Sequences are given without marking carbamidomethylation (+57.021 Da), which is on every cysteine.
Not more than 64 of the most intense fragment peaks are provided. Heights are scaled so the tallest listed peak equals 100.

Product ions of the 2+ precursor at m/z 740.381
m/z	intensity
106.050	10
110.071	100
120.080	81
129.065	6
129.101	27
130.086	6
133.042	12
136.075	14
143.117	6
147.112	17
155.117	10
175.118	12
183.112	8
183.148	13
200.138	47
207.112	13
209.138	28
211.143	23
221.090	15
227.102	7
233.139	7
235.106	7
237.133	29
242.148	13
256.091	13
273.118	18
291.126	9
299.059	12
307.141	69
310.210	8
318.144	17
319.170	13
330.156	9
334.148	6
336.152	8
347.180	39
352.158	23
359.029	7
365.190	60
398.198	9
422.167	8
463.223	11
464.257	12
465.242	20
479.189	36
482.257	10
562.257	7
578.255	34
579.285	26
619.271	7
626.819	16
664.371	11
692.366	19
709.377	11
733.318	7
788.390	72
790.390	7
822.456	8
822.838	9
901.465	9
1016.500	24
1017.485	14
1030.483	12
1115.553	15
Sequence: NIHVDIPIVGDCK
Confidence: 0.99
Alternative assignments: none in contention
Modified residues: only the fixed ones; Matched intensity: 65%; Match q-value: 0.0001; Neutral mass: 1478.747 Da
Interpreted peaks: 147.11 is y1+ +K; 307.14 is y2+ +C; 422.17 is y3+ +D; 479.19 is y4+ +G; 578.26 is y5+ +V; 788.39 is y7+ +PI; 901.47 is y8+ +I; 1016.50 is y9+ +D; 626.82 is y11++ +HV; 365.19 is b3+ +NIH; 464.26 is b4+ +V; 579.29 is b5+ +D; 692.37 is b6+ +I; 129.10 is y1-H2O+; 130.09 is y1-NH3+; 347.18 is b3-H2O+; 562.26 is b5-NH3+; 200.14 is a2+; 664.37 is a6+; 183.15 is internal IP-CO; 209.14 is internal HV-CO; 211.14 is internal IP; 237.13 is internal HV; 310.21 is internal PIV; 352.16 is internal HVD; 465.24 is internal IHVD; 482.26 is internal PIVGD; 110.07 is imm. H; 133.04 is imm. C(cam)

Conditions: The sample material stems from Nitrospira moscoviensis. Experimental condition: run type: fraction series; strain: M-1; genome: NZ_CP011801.1; material: cells; medium: NOB mineral salts medium with nitrite; setting: membrane bioreactor, steady state; extract: soluble protein fraction, high pH reversed-phase fractionated; fraction: high pH fraction 4. The peptides come from proteins digested with trypsin. The measurements were made on Q Exactive.